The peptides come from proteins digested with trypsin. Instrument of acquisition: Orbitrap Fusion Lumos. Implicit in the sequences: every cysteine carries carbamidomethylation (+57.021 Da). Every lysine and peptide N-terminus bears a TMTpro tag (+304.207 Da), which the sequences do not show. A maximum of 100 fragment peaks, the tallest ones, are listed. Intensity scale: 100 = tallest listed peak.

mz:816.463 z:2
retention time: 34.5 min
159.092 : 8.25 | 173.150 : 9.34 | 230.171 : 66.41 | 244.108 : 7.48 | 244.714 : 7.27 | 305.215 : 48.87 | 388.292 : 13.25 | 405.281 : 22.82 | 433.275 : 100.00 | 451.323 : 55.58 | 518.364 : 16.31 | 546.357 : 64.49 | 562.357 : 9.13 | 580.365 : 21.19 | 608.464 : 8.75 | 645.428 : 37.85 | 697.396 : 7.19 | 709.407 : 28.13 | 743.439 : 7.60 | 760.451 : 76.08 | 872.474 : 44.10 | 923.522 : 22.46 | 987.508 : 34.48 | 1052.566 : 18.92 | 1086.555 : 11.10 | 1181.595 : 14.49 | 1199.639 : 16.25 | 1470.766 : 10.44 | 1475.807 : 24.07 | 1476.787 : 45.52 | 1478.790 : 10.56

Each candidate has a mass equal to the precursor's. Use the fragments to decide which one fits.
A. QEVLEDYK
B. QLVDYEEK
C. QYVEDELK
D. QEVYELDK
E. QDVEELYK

B; QLVDYEEK. Matched b and y ion counts: 4 for A, 14 for B, 4 for C, 4 for D and 4 for E.

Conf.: secure, 99%
Ion assignments: y1 (451.323); y2 (580.365); y3 (709.407); y4 (872.474); y5 (987.508); y6 (1086.555); y7 (1199.639); b1 (433.275); b2 (546.357); b3 (645.428); b4 (760.451); b5 (923.522); b6 (1052.566); b7 (1181.595); y2-18 (562.357); b4-17 (743.439); a1 (405.281); a2 (518.364); whole tag (305.215)